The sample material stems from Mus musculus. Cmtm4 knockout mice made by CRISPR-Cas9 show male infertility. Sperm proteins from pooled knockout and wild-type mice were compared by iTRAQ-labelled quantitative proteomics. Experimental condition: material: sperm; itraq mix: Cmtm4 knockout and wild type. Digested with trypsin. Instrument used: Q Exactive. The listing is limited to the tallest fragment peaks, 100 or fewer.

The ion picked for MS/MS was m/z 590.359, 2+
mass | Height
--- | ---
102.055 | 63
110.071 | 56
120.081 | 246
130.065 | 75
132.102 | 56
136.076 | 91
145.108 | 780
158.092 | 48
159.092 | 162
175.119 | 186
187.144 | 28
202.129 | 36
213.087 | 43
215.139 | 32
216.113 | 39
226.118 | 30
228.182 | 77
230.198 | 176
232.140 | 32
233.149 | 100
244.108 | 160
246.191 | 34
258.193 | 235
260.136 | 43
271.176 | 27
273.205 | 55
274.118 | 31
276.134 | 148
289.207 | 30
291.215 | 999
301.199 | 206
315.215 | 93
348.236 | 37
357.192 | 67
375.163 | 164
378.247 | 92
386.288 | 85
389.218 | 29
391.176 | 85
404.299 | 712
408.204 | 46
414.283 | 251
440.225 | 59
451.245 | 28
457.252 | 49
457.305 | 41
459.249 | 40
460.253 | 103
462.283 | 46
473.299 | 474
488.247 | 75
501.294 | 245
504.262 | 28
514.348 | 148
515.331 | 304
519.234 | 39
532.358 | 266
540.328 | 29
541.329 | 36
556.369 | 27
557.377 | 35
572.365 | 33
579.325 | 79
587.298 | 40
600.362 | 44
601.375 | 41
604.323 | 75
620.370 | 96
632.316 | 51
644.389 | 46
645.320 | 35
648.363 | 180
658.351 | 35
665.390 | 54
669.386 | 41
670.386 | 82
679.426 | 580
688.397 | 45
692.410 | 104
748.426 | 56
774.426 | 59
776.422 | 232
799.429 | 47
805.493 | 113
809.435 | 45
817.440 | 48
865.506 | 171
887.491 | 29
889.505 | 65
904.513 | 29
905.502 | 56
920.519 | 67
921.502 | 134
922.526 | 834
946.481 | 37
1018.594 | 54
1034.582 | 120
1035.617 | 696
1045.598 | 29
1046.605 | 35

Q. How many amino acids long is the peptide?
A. Residues: 7.

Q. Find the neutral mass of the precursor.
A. The neutral mass is 1178.703 Da, from (m/z − 1.00728) × 2.

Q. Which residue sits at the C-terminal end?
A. K (lysine).

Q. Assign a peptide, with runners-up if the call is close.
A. [iTRAQ4plex]-IGWFQLK[iTRAQ4plex] (99%)

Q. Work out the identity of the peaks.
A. 120.08 (immonium F), 145.11 (tag ion), 159.09 (immonium W), 216.11 (internal GW-CO), 230.20 (a(1)+), 244.11 (internal GW), 258.19 (b(1)+), 273.21 (y(1)-H2O+), 276.13 (internal FQ), 291.22 (y(1)+), 315.22 (b(2)+), 386.29 (y(2)-H2O+), 389.22 (internal FQL), 391.18 (internal GWF), 404.30 (y(2)+), 473.30 (a(3)+), 501.29 (b(3)+), 514.35 (y(3)-H2O+), 515.33 (y(3)-NH3+), 519.23 (internal GWFQ), 532.36 (y(3)+), 620.37 (a(4)+), 648.36 (b(4)+), 679.43 (y(4)+), 748.43 (a(5)+), 776.42 (b(5)+), 865.51 (y(5)+), 889.51 (b(6)+), 905.50 (y(6)-NH3+), 922.53 (y(6)+)

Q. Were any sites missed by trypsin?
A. None were missed.

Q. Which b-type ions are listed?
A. b1, b2, b3, b4, b5 and b6.

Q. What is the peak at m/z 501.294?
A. m/z 501.294 is identified as b(3)+, representing the first 3 residues (IGW), charge 1+.

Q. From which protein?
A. Serine (or cysteine) peptidase inhibitor, clade A (alpha-1 antiproteinase, antitrypsin), member 16 (Serpina16, D3Z660), residues 240 to 246.